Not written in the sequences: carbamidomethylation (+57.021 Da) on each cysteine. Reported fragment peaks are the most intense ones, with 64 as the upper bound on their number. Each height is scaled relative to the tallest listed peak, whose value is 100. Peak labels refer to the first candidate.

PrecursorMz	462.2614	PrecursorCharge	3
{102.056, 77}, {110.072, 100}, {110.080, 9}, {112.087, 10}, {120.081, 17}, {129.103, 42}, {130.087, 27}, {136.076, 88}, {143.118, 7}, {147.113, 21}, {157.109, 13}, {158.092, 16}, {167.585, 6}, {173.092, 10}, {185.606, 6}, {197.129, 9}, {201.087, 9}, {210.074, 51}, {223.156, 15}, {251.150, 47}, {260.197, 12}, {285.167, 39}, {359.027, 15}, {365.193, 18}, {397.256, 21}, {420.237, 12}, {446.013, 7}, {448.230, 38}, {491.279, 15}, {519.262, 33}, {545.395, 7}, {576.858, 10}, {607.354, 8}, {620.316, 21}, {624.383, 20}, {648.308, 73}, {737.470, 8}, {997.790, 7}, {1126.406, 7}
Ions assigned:
147.113: y1
260.197: y2
397.256: y3
624.383: y5
737.470: y6
285.167: b2
448.230: b3
519.262: b4
648.308: b5
129.103: y1-H2O
130.087: y1-NH3
607.354: y5-NH3
420.237: a3
620.316: a5
173.092: int AE-CO
201.087: int AE
223.156: int LH-CO
251.150: int LH
365.193: int NLH
102.056: immonium E
110.072: immonium H
112.087: immonium R-NH3
136.076: immonium Y
Call: RQYAEINLHLK (almost certain, 99%)
Elemental formula: C62H101N19O17 | Bonds covered: 8 of 10 | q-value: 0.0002 | From protein: Ribosome hibernation promoting factor (hpf, P28613) | Protein positions: 52-62 | Observed mass: 1383.762 Da | Stretches of unproven order: R1-Q2, N7-L8

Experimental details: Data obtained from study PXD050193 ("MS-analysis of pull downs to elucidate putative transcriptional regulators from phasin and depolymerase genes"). Sample origin: Cupriavidus necator H16. Sample conditions: strain: Re2058/pCB113 (derived from H16); material: promoter pull-down eluate from crude protein extract; medium: mineral salts medium with canola oil and urea; treatment: promoter DNA pull-down. Protease for the digest: trypsin. Instrument: Q Exactive HF. Processing: isotope clusters collapsed and converted to charge 1; other peaks left as measured.